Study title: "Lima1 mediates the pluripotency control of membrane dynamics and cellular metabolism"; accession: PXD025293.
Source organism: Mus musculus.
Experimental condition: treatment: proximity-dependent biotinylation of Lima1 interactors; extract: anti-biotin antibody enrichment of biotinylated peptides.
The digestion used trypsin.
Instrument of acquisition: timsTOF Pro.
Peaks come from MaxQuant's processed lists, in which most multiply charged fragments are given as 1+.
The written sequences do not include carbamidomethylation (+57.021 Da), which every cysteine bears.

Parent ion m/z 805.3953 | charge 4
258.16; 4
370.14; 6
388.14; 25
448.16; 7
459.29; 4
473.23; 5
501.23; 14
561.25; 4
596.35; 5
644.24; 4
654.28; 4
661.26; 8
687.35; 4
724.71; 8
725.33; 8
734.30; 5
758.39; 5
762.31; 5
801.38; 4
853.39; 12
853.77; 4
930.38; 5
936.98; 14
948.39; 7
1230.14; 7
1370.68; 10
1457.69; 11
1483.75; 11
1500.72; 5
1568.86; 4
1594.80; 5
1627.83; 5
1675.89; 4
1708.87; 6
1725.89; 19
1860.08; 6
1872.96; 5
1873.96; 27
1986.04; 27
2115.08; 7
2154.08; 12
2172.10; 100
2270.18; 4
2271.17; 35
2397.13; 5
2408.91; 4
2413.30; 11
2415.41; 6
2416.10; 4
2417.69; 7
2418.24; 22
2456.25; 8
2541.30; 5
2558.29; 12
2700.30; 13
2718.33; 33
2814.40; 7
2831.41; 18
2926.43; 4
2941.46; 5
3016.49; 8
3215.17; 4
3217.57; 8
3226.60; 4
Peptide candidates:
1) DSGQLCTWVGELFLELHNGTYTTHAQLK | confident
Theoretical neutral mass: 3217.5502 Da; Share of listed intensity explained: 67%; Cleavages seen: 15 of 27; From protein: Alpha-mannosidase 2C1 (Man2c1, Q91W89); Position in protein: 502-529; Species: Mus musculus; Measured neutral mass: 3217.552 Da
Fragment assignments:
459.29 y4
596.35 y5
1370.68 y12
1483.75 y13
1725.89 y15
1872.96 y16
936.98 y16 2+
1986.04 y17
2115.08 y18
2172.10 y19
724.71 y19 3+
2271.17 y20
2558.29 y22
2718.33 y23
2831.41 y24
3016.49 y26
388.14 b4
501.23 b5
661.26 b6
762.31 b7
948.39 b8
1594.80 y14-H2O
1708.87 y15-NH3
2154.08 y19-H2O
2700.30 y23-H2O
2814.40 y24-NH3
2941.46 y25-H2O
370.14 b4-H2O
930.38 b8-H2O
473.23 a5
448.16 internal CTW
561.25 internal LCTW